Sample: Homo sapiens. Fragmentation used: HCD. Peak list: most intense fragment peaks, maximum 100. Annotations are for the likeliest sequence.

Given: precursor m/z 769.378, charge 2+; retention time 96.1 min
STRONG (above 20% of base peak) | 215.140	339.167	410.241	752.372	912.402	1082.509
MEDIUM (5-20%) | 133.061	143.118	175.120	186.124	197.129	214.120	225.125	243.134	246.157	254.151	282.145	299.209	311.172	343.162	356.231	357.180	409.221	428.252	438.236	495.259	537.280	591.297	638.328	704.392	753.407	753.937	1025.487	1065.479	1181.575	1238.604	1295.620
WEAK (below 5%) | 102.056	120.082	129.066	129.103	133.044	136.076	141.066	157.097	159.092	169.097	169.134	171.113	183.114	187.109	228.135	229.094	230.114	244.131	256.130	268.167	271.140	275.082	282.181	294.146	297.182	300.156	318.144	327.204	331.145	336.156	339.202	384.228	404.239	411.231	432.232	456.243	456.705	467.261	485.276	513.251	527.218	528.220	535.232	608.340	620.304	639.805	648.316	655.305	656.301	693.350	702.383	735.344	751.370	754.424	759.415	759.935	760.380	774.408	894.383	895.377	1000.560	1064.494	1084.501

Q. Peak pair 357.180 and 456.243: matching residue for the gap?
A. Gap of 99.063 observed, consistent with residue mass 99.068 for valine (V).

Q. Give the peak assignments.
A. a(1) 102.056, int GV-CO 129.103, Imm-C(cam) 133.044, Imm-Y 136.076, int LG-CO 143.118, int GV 157.097, int LG 171.113, y(1) 175.120, int GGV 214.120, a(2) 215.140, b(2)-H2O 225.125, int LGG 228.135, int TQ 230.114, b(2) 243.134, y(2) 246.157, int GGVG 271.140, int C[+57.0215]N 275.082, b(3)-H2O 282.145, b(3) 300.156, int LGGV 327.204, int GLC[+57.0215] 331.145, b(4)-H2O 339.167, b(4) 357.180, y(3) 409.221, a(5) 428.252, b(5)-H2O 438.236, b(5) 456.243, y(7)^2 456.705, b(6)-H2O 495.259, y(8)^2 513.251, y(4) 537.280, y(10)^2 591.297, b(7)-H2O 608.340, y(5) 638.328, y(12)-NH3^2 639.805, y(12)^2 648.316, y(6)-NH3 735.344, y(6) 752.372, parent-H2O^2 760.380, y(7)-NH3 895.377, y(7) 912.402, y(8) 1025.487, y(9)-H2O 1064.494, y(9)-NH3 1065.479, y(9) 1082.509, y(10) 1181.575, y(11) 1238.604, y(12) 1295.620

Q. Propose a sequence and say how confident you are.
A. ELGGVGLC[+57.0215]NTQYAR
Chance of being right: 99%

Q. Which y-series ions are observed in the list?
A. y1, y2, y3, y4, y5, y6, y7, y8, y9, y10, y11 and y12.